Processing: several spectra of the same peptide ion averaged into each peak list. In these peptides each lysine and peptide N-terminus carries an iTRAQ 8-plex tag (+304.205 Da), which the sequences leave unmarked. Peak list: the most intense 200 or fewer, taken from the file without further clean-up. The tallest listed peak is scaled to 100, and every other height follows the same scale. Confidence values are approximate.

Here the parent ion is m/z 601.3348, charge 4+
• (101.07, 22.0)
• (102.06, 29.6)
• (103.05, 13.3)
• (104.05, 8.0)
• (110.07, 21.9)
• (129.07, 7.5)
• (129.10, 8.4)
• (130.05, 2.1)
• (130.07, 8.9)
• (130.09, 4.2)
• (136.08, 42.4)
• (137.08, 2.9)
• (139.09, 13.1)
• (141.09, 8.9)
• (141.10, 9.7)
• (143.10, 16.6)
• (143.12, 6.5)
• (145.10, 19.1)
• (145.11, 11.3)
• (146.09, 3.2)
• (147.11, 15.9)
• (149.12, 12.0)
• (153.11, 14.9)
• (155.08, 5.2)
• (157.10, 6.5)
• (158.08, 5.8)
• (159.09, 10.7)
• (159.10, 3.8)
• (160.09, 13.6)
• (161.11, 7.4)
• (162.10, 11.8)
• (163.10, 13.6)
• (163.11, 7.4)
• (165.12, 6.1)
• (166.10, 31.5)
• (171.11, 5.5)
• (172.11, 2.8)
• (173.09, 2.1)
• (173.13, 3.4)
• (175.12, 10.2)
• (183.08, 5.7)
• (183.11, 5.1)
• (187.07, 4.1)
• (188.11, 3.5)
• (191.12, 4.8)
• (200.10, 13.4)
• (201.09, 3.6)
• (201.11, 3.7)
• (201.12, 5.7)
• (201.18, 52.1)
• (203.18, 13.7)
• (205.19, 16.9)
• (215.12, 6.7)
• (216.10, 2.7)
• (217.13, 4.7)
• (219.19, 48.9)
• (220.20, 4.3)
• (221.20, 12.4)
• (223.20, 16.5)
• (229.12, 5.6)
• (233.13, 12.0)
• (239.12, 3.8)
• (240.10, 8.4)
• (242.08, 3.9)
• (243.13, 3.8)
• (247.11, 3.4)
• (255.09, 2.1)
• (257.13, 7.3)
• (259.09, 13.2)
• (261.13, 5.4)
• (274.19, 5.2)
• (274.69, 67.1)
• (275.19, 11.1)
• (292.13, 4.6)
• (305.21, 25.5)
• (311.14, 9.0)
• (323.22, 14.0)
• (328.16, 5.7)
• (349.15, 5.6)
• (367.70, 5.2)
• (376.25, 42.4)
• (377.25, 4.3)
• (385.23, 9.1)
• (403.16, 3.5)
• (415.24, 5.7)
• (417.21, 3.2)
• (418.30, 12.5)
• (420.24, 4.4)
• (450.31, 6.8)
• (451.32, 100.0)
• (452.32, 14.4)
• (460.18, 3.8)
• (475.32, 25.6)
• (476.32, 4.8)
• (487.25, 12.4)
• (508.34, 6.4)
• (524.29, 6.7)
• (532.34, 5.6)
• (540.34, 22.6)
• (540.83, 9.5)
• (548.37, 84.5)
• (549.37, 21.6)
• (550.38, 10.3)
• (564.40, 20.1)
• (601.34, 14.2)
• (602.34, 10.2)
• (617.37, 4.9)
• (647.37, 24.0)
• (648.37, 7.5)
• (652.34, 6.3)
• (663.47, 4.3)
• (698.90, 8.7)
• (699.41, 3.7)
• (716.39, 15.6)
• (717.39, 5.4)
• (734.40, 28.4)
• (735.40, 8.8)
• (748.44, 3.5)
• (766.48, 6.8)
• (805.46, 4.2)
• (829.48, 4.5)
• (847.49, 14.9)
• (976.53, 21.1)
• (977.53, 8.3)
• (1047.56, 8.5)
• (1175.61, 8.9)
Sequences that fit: {"AVGDSLEAQQYGIAFPK": "high, 99%"}
Mods: only the fixed ones; Calculated mass: 2401.3103 Da; Cleavages seen: 12 of 16; Protein: Glutamine-binding periplasmic protein (glnH, P0AEQ3); Order not fixed by the main ion series: Q10-I13, A14-F15
Interpreted peaks:
* 451.32 = y(1)
* 548.37 = y(2)
* 274.69 = y(2)^2
* 136.08 = imm. Y
* 376.25 = b(1)
* 102.06 = imm. E
* 734.40 = b(5)
* 475.32 = b(2)
* 305.21 = tag ion
* 647.37 = b(4)
* 101.07 = imm. Q
* 549.37 = y(2) 13C
* 976.53 = b(7)
* 716.39 = b(5)-H2O
* 847.49 = b(6)
* 452.32 = y(1) 13C
* 275.19 = y(2)^2 13C
* 550.38 = y(2) 13C2
* 1175.61 = b(9)
* 735.40 = b(5) 13C
* 1047.56 = b(8)
* 977.53 = b(7) 13C
* 648.37 = b(4) 13C
* 766.48 = y(4)
* 328.16 = AQQ internal
* 349.15 = QYG internal
* 532.34 = b(3)
* 717.39 = b(5)-H2O 13C
* 476.32 = b(2) 13C
* 829.48 = b(6)-H2O
* 377.25 = b(1) 13C
* 137.08 = imm. Y 13C

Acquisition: Organism: Escherichia coli. Fragmentation by HCD.